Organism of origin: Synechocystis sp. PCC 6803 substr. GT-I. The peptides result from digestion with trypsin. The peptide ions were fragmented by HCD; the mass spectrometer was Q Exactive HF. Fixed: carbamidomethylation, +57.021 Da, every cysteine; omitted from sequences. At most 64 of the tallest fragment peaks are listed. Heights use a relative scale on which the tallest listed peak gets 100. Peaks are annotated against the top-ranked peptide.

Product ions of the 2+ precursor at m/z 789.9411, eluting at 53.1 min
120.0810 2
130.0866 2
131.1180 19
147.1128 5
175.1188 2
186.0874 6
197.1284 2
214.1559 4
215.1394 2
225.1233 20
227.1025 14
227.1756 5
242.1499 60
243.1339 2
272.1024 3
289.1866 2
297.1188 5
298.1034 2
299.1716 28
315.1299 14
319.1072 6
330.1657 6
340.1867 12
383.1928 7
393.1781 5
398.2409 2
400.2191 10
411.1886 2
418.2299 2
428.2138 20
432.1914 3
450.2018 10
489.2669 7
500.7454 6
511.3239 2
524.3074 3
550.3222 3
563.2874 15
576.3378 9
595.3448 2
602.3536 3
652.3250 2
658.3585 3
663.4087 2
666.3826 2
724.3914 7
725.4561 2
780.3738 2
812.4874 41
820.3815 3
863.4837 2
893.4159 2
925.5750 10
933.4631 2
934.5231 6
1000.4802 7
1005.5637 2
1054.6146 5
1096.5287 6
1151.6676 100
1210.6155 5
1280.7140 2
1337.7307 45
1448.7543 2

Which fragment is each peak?
1151.6676 is y11, 242.1499 is b2, 1337.7307 is y13, 812.4874 is y8, 299.1716 is b3, 225.1233 is b2-NH3, 428.2138 is b4, 227.1025 is internal EP, 315.1299 is internal QGE, 340.1867 is internal PEL, 925.5750 is y9, 400.2191 is y4-H2O, 576.3378 is y11^2+, 724.3914 is y14-H2O^2+, 489.2669 is y5, 186.0874 is internal QG, 1054.6146 is y10, 147.1128 is y1, 297.1188 is internal QGE-H2O, 227.1756 is internal LL, 214.1559 is a2, 550.3222 is internal PELPL, 524.3074 is internal PLLAE, 602.3536 is y6, 663.4087 is internal PELPLL, 418.2299 is y4, 411.1886 is b4-NH3, 289.1866 is y3, 595.3448 is internal PLLAEA, 1280.7140 is y12, 130.0866 is y1-NH3, 243.1339 is internal EL, 215.1394 is internal EL-CO, 1448.7543 is y14-NH3

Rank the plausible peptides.
- IQGEPELPLLAEAAK	99%

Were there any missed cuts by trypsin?
None were missed.